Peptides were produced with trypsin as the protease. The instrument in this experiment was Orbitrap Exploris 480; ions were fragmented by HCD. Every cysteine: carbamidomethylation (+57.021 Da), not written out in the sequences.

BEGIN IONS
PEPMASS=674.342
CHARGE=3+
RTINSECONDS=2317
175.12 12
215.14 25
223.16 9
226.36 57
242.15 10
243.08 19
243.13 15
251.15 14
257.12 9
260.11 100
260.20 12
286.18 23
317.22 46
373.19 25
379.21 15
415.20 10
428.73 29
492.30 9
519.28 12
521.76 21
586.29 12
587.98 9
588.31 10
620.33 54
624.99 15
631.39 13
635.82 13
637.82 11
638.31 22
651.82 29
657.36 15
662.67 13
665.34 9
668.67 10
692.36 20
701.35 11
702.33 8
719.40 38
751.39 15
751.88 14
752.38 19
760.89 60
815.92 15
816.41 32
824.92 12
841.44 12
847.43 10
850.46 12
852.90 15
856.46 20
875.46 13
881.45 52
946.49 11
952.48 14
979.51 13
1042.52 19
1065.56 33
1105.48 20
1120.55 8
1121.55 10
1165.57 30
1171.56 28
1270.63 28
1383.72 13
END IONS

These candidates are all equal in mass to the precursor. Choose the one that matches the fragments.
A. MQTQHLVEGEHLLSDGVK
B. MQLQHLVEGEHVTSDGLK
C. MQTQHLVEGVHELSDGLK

Selected: B, MQLQHLVEGEHVTSDGLK. b and y ions with a match: 3 for A, 28 for B and 7 for C.

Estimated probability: 99%
Peak identities: int. HL-CO = 223.16, int. QL = 242.15, b2-NH3 = 243.08, int. HL = 251.15, b2 = 260.11, y2 = 260.20, y3 = 317.22, b3 = 373.19, int. LQH = 379.21, y8(2+) = 428.73, y5 = 519.28, y10(2+) = 521.76, y11(2+) = 586.29, y16(3+) = 587.98, y16(3+) 13C = 588.31, y6 = 620.33, y12(2+) = 635.82, b5 = 638.31, b11(2+) = 651.82, prec-NH3(3+) = 668.67, y13(2+) = 692.36, b12(2+) = 701.35, y7 = 719.40, b6 = 751.39, b13(2+) = 751.88, y14-NH3(2+) = 752.38, y14(2+) = 760.89, y15-H2O(2+) = 815.92, y15-NH3(2+) = 816.41, y15(2+) = 824.92, b7 = 850.46, b15(2+) = 852.90, y8 = 856.46, b8 = 979.51, y10 = 1042.52, b10 = 1165.57, y11 = 1171.56, y12 = 1270.63, y13 = 1383.72